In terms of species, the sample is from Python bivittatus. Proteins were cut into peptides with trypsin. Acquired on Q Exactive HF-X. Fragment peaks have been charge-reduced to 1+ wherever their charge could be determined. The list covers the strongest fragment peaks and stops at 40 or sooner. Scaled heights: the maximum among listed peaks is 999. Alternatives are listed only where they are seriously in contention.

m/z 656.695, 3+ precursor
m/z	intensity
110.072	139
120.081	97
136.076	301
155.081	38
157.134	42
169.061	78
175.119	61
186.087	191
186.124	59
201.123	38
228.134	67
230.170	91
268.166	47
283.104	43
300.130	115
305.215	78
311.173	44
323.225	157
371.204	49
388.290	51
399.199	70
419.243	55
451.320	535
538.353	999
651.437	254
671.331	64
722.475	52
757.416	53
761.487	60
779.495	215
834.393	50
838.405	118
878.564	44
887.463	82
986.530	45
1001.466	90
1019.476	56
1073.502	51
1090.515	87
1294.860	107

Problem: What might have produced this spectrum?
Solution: GQNVEQVTYAVGALSK[TMTpro]
ID confidence: very high, 99%

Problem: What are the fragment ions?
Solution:
- 136.08: immonium Y
- 169.06: b2-NH3+
- 186.09: b2+
- 201.12: internal VT
- 228.13: internal QV
- 283.10: b3-NH3+
- 300.13: b3+
- 305.22: whole tag
- 371.20: a4+
- 399.20: b4+
- 451.32: y1+
- 538.35: y2+
- 651.44: y3+
- 722.48: y4+
- 761.49: y5-H2O+
- 779.50: y5+
- 838.41: b8-H2O+
- 878.56: y6+
- 1001.47: b9-H2O+
- 1019.48: b9+
- 1090.52: b10+

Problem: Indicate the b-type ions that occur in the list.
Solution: b2, b3, b4, b9 and b10.

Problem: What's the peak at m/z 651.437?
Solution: m/z 651.437 is y3+: the last 3 residues (LSK), charge 1+.